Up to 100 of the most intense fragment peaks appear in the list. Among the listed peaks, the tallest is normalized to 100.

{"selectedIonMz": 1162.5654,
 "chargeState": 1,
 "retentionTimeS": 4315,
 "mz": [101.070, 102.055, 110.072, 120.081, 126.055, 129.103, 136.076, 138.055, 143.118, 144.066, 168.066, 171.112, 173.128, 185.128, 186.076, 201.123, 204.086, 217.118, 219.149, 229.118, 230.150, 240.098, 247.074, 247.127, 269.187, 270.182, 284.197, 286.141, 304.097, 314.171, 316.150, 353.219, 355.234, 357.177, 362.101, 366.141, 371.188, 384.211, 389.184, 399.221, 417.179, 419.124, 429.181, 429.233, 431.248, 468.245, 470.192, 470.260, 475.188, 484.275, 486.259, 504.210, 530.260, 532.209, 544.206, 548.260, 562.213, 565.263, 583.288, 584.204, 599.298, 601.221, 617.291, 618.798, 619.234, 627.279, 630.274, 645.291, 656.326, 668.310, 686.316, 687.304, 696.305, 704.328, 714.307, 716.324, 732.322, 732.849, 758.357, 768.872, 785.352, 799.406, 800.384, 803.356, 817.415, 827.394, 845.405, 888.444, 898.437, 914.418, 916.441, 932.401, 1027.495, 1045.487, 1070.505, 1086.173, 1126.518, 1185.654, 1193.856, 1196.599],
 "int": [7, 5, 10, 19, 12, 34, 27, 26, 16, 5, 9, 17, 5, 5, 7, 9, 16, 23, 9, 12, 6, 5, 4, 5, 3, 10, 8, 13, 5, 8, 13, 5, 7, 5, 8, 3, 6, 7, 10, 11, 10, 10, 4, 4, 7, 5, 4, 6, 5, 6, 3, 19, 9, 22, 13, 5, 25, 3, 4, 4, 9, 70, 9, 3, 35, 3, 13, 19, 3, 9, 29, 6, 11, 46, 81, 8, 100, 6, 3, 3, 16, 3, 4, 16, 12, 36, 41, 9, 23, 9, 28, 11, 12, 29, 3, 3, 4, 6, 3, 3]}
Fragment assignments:
  247.127 y2 +EV
  431.248 y4 +IA
  201.123 b2 +SL
  316.150 b3 +D
  562.213 b5 +MD
  619.234 b6 +G
  732.322 b7 +I
  845.405 b8 +I
  916.441 b9 +A
  1045.487 b10 +E
  229.118 y2-H2O
  544.206 b5-H2O
  601.221 b6-H2O
  714.307 b7-H2O
  827.394 b8-H2O
  898.437 b9-H2O
  173.128 a2
  704.328 a7
  817.415 a8
  888.444 a9
  143.118 internal GI-CO
  171.112 internal GI
  185.128 internal IA
  247.074 internal DM
  284.197 internal GII
  286.141 internal DGI
  304.097 internal MDG
  314.171 internal IAE
  355.234 internal GIIA
  362.101 internal DMD
  399.221 internal DGII
  417.179 internal MDGI
  419.124 internal DMDG
  475.188 internal LDMD
  102.055 immonium E
Candidate sequences:
1. SLDMDGIIAEV (firm)
Modifications: none
Chemical formula: C49H83N11O19S
Calculated monoisotopic mass: 1161.5587 Da
Mass error: -0.5 ppm
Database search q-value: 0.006
Species: Mus musculus
Precursor neutral mass: 1161.558 Da

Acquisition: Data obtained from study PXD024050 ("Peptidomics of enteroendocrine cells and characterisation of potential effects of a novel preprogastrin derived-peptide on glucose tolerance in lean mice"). Organism(s): Mus musculus. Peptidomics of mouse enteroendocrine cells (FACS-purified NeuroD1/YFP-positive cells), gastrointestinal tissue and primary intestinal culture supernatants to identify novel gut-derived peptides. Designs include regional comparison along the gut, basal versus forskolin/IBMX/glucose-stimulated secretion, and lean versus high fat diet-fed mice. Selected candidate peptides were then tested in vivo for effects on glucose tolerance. Was there a digestion step? No, the peptides were measured without protease treatment. The instrument used was Q Exactive.